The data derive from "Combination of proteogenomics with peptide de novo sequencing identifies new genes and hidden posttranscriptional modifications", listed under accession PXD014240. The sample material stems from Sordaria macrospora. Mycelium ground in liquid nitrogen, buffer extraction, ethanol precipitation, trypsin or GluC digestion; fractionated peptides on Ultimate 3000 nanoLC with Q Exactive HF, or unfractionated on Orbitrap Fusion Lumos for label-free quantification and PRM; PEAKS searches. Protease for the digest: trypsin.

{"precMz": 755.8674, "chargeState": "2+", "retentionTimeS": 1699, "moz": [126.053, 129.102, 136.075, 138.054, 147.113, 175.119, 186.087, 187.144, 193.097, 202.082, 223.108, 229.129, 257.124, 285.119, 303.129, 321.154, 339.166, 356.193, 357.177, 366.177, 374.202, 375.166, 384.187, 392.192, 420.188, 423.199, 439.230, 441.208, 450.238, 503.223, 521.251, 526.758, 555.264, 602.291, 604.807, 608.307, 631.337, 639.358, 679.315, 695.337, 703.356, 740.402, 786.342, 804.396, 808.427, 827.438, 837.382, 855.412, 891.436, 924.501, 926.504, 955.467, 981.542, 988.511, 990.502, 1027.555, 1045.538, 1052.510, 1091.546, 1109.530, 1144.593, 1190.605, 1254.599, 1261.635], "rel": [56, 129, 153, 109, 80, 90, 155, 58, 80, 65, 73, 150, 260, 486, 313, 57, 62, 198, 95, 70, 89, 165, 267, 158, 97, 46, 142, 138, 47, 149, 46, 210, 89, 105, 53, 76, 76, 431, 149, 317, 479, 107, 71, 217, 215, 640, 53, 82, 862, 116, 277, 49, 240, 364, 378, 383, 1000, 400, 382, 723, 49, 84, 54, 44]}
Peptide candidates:
#1 AGGAYTVSTPAAAAM[Oxidation]R (almost certain, 99%)
Calculated monoisotopic mass: 1509.7246 Da | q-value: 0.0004 | From protein: Uncharacterized protein (SMACR_01992, A0A8S8ZRU1) | Residues: 2-17 | Organism: Sordaria macrospora | Order taken from the database: A1-G3, P10-M15
Fragment ions: 891.436 y9, 827.438 y9-CH4SO, 703.356 y7, 639.358 y7-CH4SO, 1027.555 y11-CH4SO, 1091.546 y11, 990.502 y10, 926.504 y10-CH4SO, 257.124 b4, 804.396 y8, 392.192 a5, 186.087 b3, 136.075 imm Y, 229.129 a4, 503.223 b6-H2O, 740.402 y8-CH4SO, 602.291 b7-H2O, 420.188 b5, 357.177 int. STPA, 175.119 y1